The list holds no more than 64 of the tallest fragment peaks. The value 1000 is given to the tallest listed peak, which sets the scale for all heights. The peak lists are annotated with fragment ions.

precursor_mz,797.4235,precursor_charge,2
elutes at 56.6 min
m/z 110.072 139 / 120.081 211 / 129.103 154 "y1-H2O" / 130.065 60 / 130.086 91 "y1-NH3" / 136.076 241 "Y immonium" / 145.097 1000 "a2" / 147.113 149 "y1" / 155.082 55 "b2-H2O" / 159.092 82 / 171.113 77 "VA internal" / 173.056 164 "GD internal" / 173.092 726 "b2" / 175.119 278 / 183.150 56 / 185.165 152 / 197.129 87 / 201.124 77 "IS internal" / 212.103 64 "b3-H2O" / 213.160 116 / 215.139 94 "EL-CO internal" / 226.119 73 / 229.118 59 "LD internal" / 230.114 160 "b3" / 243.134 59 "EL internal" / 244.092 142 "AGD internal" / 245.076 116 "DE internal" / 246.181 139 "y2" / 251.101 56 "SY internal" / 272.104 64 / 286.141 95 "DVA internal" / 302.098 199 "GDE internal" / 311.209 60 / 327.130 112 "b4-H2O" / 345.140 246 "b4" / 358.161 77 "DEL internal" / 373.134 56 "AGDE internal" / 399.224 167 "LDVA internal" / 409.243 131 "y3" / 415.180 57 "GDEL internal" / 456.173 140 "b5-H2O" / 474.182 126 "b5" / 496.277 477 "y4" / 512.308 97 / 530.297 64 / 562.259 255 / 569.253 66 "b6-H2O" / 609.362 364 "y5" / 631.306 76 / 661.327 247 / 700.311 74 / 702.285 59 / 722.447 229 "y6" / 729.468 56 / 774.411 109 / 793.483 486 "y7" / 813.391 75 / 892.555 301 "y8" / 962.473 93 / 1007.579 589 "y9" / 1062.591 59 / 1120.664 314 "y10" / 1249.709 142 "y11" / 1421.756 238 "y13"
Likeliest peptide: TAGDELDVAIISYVK
Confidence: 99%
Mods: none
Chemical formula: C71H116N16O25
Theoretical neutral mass: 1592.8298 Da
Explained intensity: 76%
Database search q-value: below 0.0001
From protein: Cell shape-determining protein MreB (mreB, Q0RPG7)
Position in protein: 172-186
Protein's organism: Frankia alni
Precursor neutral mass: 1592.832 Da

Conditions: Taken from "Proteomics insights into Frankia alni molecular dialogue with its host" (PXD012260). The sample is from Frankia alni ACN14a. Protease for the digest: trypsin. The experiment used Q Exactive as its mass spectrometer.